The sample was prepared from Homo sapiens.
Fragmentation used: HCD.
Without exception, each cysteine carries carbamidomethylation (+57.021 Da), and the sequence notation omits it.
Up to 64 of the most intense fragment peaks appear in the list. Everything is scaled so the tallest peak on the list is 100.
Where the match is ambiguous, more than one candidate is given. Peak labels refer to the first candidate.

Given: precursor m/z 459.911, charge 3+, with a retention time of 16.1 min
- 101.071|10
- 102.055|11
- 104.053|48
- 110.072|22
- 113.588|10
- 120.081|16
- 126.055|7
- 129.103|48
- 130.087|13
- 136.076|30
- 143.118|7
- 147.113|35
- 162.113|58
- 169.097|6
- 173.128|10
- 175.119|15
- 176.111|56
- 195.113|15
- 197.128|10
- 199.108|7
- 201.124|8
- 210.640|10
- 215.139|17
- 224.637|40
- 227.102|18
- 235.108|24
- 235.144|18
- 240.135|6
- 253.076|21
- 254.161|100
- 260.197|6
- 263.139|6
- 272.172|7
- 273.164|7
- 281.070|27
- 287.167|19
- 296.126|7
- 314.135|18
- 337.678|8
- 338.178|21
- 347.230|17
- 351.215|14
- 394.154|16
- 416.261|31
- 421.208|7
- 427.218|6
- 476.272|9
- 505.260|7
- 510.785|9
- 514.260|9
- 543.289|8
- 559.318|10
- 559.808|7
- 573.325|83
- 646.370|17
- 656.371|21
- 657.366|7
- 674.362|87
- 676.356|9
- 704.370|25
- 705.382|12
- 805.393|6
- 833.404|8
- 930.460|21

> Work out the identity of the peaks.
147.113 [y1] | 260.197 [y2] | 347.230 [y3] | 476.272 [y4] | 573.325 [y5] | 287.167 [y5++] | 704.370 [y6] | 833.404 [y7] | 930.460 [y8] | 514.260 [y9++] | 254.161 [b2] | 351.215 [b3] | 176.111 [b3++] | 224.637 [b4++] | 273.164 [b5++] | 674.362 [b6] | 129.103 [y1-H2O] | 130.087 [y1-NH3] | 505.260 [y9-H2O++] | 646.370 [a6] | 173.128 [internal-SL-CO] | 195.113 [internal-PP] | 199.108 [internal-PE-CO] | 201.124 [internal-SL] | 227.102 [internal-PE] | 296.126 [internal-PES-H2O] | 314.135 [internal-PES] | 421.208 [internal-PPPE] | 427.218 [internal-PESL] | 102.055 [immonium E] | 104.053 [immonium M]

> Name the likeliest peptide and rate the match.
RPPPPEMPESLK (0.99)

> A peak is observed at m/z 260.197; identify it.
At m/z 260.197: y2, corresponding to the last 2 residues (LK), charge 1+.

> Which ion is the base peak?
Peak at m/z 254.161, assigned b2: the first 2 residues (RP), charge 1+.

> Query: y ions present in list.
y1, y2, y3, y4, y5, y6, y7, y8 and y9.

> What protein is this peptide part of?
Solute carrier family 25 member 3 (SLC25A3, Q00325), residues 344 to 355.